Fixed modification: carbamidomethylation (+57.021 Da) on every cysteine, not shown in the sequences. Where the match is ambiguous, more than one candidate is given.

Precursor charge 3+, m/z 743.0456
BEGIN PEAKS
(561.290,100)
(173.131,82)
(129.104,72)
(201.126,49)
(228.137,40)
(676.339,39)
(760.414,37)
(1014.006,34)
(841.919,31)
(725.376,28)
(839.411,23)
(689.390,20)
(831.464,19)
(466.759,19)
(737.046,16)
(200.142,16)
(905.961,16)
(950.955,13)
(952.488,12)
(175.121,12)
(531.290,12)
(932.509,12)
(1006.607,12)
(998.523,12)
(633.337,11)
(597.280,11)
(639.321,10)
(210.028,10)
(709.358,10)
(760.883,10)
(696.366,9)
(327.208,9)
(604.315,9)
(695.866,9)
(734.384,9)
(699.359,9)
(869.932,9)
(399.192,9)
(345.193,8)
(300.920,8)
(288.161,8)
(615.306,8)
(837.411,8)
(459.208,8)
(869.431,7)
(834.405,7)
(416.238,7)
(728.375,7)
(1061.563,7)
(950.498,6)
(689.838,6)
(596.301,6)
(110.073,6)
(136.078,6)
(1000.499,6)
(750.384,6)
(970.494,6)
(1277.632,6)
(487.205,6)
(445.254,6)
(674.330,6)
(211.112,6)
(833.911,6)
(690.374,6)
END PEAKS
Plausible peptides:
  TVSEKYELSEETAAKPASMR | 99%
Formula: C94H155N25O35S
Theoretical neutral mass: 2226.0838 Da
Precursor mass error: +14.0 ppm
Bonds covered: 13 of 19
Precursor neutral mass: 2226.115 Da
Stretches of unproven order: Y6-E7, S9-E10, P16-M19
Marked peaks:
BEGIN PEAKS
(561.290,100) [y5]
(173.131,82) [a2]
(129.104,72) [?]
(201.126,49) [b2]
(228.137,40) [?]
(676.339,39) [y18^3]
(760.414,37) [?]
(1014.006,34) [y18^2]
(841.919,31) [y15^2]
(725.376,28) [?]
(839.411,23) [?]
(689.390,20) [y6]
(831.464,19) [y8]
(466.759,19) [y9^2]
(737.046,16) [parent-18^3]
(200.142,16) [int. AK]
(905.961,16) [y16^2]
(950.955,13) [?]
(952.488,12) [b18-18^2]
(175.121,12) [y1]
(531.290,12) [?]
(932.509,12) [y9]
(1006.607,12) [?]
(998.523,12) [?]
(633.337,11) [?]
(597.280,11) [?]
(639.321,10) [y12^2]
(210.028,10) [?]
(709.358,10) [y19^3]
(760.883,10) [?]
(696.366,9) [y13^2+i]
(327.208,9) [?]
(604.315,9) [?]
(695.866,9) [y13^2]
(734.384,9) [?]
(699.359,9) [?]
(869.932,9) [?]
(399.192,9) [b4-18]
(345.193,8) [y6^2]
(300.920,8) [?]
(288.161,8) [b3]
(615.306,8) [?]
(837.411,8) [b7]
(459.208,8) [?]
(869.431,7) [?]
(834.405,7) [?]
(416.238,7) [y8^2]
(728.375,7) [?]
(1061.563,7) [y10]
(950.498,6) [b8]
(689.838,6) [b12-18^2]
(596.301,6) [?]
(110.073,6) [?]
(136.078,6) [imm(Y)]
(1000.499,6) [?]
(750.384,6) [?]
(970.494,6) [y17^2]
(1277.632,6) [y12]
(487.205,6) [?]
(445.254,6) [?]
(674.330,6) [?]
(211.112,6) [?]
(833.911,6) [?]
(690.374,6) [?]
END PEAKS

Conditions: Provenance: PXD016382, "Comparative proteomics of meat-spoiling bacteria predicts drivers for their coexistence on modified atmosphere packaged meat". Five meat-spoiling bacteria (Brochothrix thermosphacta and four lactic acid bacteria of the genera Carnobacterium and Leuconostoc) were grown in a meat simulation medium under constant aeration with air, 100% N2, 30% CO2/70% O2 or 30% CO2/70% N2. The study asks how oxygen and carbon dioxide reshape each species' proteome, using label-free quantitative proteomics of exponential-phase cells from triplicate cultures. Sample details: material: bacterial cells; medium: meat simulation medium; time: exponential growth phase. Enzymatic digestion was performed using trypsin. Tandem mass spectra were obtained on Q Exactive HF-X by means of HCD fragmentation.